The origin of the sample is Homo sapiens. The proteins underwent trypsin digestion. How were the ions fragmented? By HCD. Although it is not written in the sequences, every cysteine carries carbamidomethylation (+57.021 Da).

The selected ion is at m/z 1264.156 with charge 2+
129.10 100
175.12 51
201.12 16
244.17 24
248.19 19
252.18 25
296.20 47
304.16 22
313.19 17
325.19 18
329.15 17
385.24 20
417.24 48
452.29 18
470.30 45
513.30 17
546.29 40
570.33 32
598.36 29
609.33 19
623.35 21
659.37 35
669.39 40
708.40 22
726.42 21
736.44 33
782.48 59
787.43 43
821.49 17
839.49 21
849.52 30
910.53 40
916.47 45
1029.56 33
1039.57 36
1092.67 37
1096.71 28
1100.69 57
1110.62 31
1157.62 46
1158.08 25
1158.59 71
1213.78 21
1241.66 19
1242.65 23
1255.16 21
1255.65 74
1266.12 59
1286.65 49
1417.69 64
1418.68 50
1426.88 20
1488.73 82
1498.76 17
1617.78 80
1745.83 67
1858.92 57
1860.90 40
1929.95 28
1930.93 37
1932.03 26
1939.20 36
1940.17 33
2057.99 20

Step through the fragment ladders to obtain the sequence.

The precursor has m/z 1264.156 and charge 2+, which gives a neutral mass of 2526.297 Da.

The y series goes from the C-terminus, and its starting value is water plus a proton (19.018):
y1 175.12: +156.10 = R
y2 304.16: +129.04 = E
y3 417.24: +113.08 = L/I
y4 546.29: +129.05 = E
y5 659.37: +113.08 = L/I
y6 787.43: +128.06 = Q
y7 916.47: +129.04 = E
y8 1029.56: +113.09 = L/I
y9 1157.62: +128.06 = Q
y10 1286.65: +129.03 = E
y11 1417.69: +131.04 = M
y12 1488.73: +71.04 = A
y13 1617.78: +129.05 = E
y14 1745.83: +128.05 = Q
y15 1858.92: +113.09 = L/I
y16 1929.95: +71.03 = A
y17 2057.99: +128.04 = Q
MH+ minus the last y ion: 469.31 = a gap, not read here

b ladder as read from the N-terminus, with a proton (1.007) as the base:
b(n) 470.30: +469.29 = a gap, not read here
b(n) 598.36: +128.06 = Q
b(n) 669.39: +71.03 = A
b(n) 782.48: +113.09 = L/I
b(n) 910.53: +128.05 = Q
b(n) 1039.57: +129.04 = E
b(n) 1110.62: +71.05 = A
b(n) 1241.66: +131.04 = M
b(n) 1498.76: +257.10 = a gap consistent with A + W, or C(+57.02) + P, or E + Q

Sequence with mass gaps: [gap 469.29]QALQEAMEQLEQLELER. L = Leu or Ile.

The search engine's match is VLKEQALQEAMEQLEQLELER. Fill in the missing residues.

Gap 469.29 -> VLKE (469.290)
Its calculated mass is 2526.300 Da, and the precursor gives 2526.297.

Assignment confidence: very strong, 99%
Explained peaks:
y1+	175.12
y2+	304.16
int. QAL	313.19
int. EQA	329.15
y3+	417.24
b4-H2O+	452.29
b4+	470.30
y4+	546.29
b5+	598.36
y5+	659.37
b6+	669.39
b7+	782.48
y6+	787.43
b8+	910.53
y7+	916.47
y8+	1029.56
b9+	1039.57
b10+	1110.62
y9+	1157.62
y19++	1158.08
b11+	1241.66
b11+ isotope	1242.65
precursor-H2O++	1255.16
precursor-NH3++	1255.65
y10+	1286.65
y11+	1417.69
y12+	1488.73
b13+	1498.76
y13+	1617.78
y14+	1745.83
y15+	1858.92
y16+	1929.95
y17+	2057.99